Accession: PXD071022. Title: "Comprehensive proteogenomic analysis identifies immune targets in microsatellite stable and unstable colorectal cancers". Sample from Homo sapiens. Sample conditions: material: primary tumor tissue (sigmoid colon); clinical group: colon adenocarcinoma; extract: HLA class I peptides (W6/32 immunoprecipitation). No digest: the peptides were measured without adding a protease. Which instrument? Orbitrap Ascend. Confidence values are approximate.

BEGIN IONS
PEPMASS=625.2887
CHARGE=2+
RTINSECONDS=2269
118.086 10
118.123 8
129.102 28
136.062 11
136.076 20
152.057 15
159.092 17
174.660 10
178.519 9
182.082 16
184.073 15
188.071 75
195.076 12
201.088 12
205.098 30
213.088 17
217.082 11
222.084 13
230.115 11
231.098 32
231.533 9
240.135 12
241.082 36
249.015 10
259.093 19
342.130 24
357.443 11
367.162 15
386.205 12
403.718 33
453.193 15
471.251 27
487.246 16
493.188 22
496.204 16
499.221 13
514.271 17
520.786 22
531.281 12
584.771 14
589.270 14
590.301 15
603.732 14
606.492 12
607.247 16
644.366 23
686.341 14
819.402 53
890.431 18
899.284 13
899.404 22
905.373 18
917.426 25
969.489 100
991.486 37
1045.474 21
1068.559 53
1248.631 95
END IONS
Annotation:
- y1, 205.098
- y4, 590.301
- y6, 819.402
- y7, 890.431
- y8, 991.486
- b2, 259.093
- b8, 917.426
- b9, 1045.474
- y8-H2O++, 487.246
- b2-H2O, 241.082
- b3-H2O, 342.130
- b8-H2O, 899.404
- a2, 231.098
- int(QKE), 386.205
- Imm-W, 159.092
Plausible peptides:
1. EETATQKEQW | near certain
Mass error: +0.5 ppm
Explained intensity: 29%
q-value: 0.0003
Source protein: CD44 antigen (CD44, P16070)
Protein positions: 394-403
Species: Homo sapiens
Observed mass: 1248.563 Da
Residues whose order the peaks leave open: T5-Q6, K7-E8